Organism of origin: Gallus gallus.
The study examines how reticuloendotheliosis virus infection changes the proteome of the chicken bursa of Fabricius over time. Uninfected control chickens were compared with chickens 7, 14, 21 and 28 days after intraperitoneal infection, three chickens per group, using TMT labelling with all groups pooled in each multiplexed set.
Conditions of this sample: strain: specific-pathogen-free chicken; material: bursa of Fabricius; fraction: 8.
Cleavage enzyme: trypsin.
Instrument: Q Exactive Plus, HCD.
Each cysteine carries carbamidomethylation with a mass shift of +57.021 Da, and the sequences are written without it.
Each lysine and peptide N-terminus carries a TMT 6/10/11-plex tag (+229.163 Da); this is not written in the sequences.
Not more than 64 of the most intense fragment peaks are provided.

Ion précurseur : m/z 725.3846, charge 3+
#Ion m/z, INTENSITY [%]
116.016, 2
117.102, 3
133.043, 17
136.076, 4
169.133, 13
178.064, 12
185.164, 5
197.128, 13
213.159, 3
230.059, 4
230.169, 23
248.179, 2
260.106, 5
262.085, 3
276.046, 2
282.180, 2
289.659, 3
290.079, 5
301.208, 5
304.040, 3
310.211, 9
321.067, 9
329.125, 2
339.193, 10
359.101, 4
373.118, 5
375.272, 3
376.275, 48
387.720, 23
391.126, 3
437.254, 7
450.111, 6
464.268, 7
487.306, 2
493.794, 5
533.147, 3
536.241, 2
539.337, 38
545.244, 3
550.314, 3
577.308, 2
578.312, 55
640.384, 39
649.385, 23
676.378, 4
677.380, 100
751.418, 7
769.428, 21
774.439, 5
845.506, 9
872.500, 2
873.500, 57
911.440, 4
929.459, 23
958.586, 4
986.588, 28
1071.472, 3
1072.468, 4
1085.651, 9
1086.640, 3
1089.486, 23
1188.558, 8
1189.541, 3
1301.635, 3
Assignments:
133.043  imm C(cam)
136.076  imm Y
169.133  int(VP-CO)
185.164  int(VL-CO)
197.128  int(VP)
213.159  int(VL)
230.169  intact tag
260.106  int(VC)
262.085  int(CE-CO)
290.079  int(CE)
301.208  b1
310.211  int(PVL)
321.067  int(CC)
373.118  int(CET-H2O)
376.275  y1
391.126  int(CET)
450.111  int(CCE)
464.268  b2
536.241  y6-H2O++
539.337  y2
545.244  y6++
550.314  a3
578.312  b3
640.384  y3
649.385  a4
677.380  b4
751.418  y4-H2O
769.428  y4
774.439  b5
845.506  a6
873.500  b6
911.440  y5-H2O
929.459  y5
958.586  a7
986.588  b7
1071.472  y6-H2O
1072.468  y6-NH3
1085.651  b8
1089.486  y6
1188.558  y7
1301.635  y8
Suggested sequence: AYNVPVLVCCETYK
Confidence: 99%
Competing matches: n/a
Mods: only the fixed ones
Formula: C92[13C]8H158N20[15N]2O27S2
Cleavages seen: 13 of 13
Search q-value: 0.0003
Precursor neutral mass: 2173.132 Da
Order not fixed by the main ion series: none